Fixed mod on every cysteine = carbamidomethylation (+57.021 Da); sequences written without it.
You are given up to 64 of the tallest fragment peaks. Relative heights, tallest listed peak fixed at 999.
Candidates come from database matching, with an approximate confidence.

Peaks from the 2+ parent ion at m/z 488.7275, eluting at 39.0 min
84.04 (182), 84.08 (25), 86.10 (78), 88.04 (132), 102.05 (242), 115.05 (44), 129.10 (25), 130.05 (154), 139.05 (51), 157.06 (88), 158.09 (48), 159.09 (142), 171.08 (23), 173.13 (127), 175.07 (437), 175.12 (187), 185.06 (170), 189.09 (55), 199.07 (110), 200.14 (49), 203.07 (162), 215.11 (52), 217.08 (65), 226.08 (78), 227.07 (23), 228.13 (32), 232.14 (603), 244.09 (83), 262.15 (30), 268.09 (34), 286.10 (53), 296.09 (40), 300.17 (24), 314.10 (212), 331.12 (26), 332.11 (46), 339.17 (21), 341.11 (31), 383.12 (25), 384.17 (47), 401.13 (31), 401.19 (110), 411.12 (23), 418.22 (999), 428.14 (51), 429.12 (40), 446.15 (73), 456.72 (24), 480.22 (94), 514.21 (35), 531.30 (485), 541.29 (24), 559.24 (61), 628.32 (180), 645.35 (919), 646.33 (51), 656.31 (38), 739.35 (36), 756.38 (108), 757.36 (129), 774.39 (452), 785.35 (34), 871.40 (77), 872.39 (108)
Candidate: DSENLWGR - high
Modifications: none
Calculated mass: 975.4410 Da
Error: -0.6 ppm
Share of listed intensity explained: 83%
Backbone bonds with an ion: 6 of 7
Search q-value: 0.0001
Identified fragments: {"84.04": "Imm-E-H2O", "86.10": "Imm-L/I", "88.04": "a1", "102.05": "Imm-E", "158.09": "y1-NH3", "159.09": "Imm-W", "175.07": "a2", "175.12": "y1", "185.06": "b2-H2O", "189.09": "internal SE-CO", "199.07": "internal SE-H2O", "200.14": "internal NL-CO", "203.07": "b2", "215.11": "y2-NH3", "217.08": "internal SE", "226.08": "internal EN-H2O", "228.13": "internal NL", "232.14": "y2", "244.09": "internal EN", "300.17": "internal LW", "314.10": "b3-H2O", "331.12": "internal SEN", "332.11": "b3", "401.19": "y3-NH3", "418.22": "y3", "428.14": "b4-H2O", "429.12": "b4-NH3", "446.15": "b4", "531.30": "y4", "559.24": "b5", "628.32": "y5-NH3", "645.35": "y5", "756.38": "y6-H2O", "757.36": "y6-NH3", "774.39": "y6"}

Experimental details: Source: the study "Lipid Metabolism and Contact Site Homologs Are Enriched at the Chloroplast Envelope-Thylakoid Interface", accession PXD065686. This sample is of Lathyrus oleraceus origin. Recorded for this sample: material: chloroplast membrane fraction; extract: sucrose gradient membrane fraction, in-gel tryptic digest. The peptides come from proteins digested with trypsin. Mass spectrometer: Orbitrap Eclipse.